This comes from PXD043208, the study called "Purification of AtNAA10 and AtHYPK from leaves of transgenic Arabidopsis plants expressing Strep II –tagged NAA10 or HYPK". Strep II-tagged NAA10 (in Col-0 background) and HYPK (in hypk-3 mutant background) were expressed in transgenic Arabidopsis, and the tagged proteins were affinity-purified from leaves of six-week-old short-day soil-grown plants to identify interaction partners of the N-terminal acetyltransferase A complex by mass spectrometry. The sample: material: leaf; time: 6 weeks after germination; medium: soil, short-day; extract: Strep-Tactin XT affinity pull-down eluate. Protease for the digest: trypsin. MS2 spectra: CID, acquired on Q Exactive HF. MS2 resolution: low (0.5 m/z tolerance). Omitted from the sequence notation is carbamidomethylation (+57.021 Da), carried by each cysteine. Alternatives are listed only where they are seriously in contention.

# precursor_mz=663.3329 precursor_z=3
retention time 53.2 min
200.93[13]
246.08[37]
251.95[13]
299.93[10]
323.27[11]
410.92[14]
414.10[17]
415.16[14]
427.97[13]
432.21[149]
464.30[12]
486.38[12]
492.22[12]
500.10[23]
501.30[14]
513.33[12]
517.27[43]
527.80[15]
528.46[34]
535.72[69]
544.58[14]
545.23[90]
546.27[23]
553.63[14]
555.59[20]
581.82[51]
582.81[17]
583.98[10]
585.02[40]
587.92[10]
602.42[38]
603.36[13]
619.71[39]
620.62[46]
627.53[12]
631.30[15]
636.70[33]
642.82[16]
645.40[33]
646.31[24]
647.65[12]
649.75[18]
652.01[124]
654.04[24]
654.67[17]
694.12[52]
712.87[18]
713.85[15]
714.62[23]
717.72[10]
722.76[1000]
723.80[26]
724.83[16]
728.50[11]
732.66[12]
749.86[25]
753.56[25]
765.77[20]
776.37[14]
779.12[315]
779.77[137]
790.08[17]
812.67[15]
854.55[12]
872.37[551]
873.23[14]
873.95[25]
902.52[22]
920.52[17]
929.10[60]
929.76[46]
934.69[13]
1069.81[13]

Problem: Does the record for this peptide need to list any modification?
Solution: No reportable modification.

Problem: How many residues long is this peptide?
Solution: Its length is 18 residues.

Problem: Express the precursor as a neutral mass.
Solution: By the relation M = (m/z − 1.00728) × 3, M is 1986.977 Da.

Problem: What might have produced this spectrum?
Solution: MNWIGFAVSQHLNANASK (firm, 99%)

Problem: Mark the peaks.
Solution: 246.08 = b2; 432.21 = b3; 517.27 = a4; 545.23 = b4; 546.27 = b4+i; 581.82 = y16³⁺; 585.02 = y11²⁺; 602.42 = b5; 603.36 = b5+i; 620.62 = y12²⁺; 694.12 = y13²⁺; 722.76 = y14²⁺; 749.86 = b13²⁺; 779.12 = y15²⁺; 872.37 = y16²⁺; 902.52 = b8-NH3; 929.10 = y17²⁺

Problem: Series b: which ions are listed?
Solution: b2, b3, b4, b5 and b13.